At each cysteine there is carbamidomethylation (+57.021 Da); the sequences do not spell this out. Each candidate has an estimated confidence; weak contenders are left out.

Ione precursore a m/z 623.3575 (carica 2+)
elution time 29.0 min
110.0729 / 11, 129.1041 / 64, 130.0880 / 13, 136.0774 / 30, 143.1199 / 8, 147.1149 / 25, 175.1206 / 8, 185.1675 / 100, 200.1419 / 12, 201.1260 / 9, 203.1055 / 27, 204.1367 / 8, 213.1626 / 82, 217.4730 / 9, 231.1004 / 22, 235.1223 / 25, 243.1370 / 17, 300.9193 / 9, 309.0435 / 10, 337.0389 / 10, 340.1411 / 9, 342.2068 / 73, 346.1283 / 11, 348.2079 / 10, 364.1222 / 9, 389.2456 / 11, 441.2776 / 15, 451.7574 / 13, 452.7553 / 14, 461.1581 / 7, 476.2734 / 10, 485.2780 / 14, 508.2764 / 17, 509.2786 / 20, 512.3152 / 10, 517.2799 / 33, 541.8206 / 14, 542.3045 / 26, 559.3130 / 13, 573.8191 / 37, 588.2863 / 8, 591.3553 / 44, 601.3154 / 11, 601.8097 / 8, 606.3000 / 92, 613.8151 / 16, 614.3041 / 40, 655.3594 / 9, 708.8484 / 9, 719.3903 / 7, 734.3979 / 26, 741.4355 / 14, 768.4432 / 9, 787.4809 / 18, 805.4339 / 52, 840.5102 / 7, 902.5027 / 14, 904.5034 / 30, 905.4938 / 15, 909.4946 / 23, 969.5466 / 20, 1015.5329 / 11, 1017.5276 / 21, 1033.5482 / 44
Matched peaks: 147.11 -> y1; 204.14 -> y2; 606.30 -> y6; 734.40 -> y7; 805.43 -> y8; 904.50 -> y9; 452.76 -> y9^2; 1033.55 -> y10; 517.28 -> y10^2; 573.82 -> y11^2; 213.16 -> b2; 342.21 -> b3; 441.28 -> b4; 512.32 -> b5; 129.10 -> y1-H2O; 130.09 -> y1-NH3; 542.30 -> y6-CH4SO; 588.29 -> y6-H2O; 741.44 -> y8-CH4SO; 840.51 -> y9-CH4SO; 969.55 -> y10-CH4SO; 1015.53 -> y10-H2O; 485.28 -> y10-CH4SO^2; 508.28 -> y10-H2O^2; 541.82 -> y11-CH4SO^2; 185.17 -> a2; 591.36 -> precursor-CH4SO^2; 200.14 -> int AK; 243.14 -> int LE
Peptide call: VLEVAKPGM(ox)TGK
Conf.: 99%
Molecular formula: C54H96N14O17S; Monoisotopic mass: 1244.6799 Da; Precursor mass error: +16.5 ppm; Intensity explained: 65%; Cleavages seen: 8 of 11; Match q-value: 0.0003; Precursor neutral mass: 1244.700 Da

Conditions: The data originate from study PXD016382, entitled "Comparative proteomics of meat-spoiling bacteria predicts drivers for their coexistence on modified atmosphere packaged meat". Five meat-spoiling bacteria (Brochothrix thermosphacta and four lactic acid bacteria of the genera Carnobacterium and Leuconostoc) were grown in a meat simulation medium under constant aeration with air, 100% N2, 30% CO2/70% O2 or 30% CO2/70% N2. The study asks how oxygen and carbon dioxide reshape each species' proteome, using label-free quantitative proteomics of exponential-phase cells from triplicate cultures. Sample details: material: bacterial cells; medium: meat simulation medium; time: exponential growth phase. Proteins were proteolysed with trypsin. Instrument: Q Exactive HF-X (fragmentation by HCD).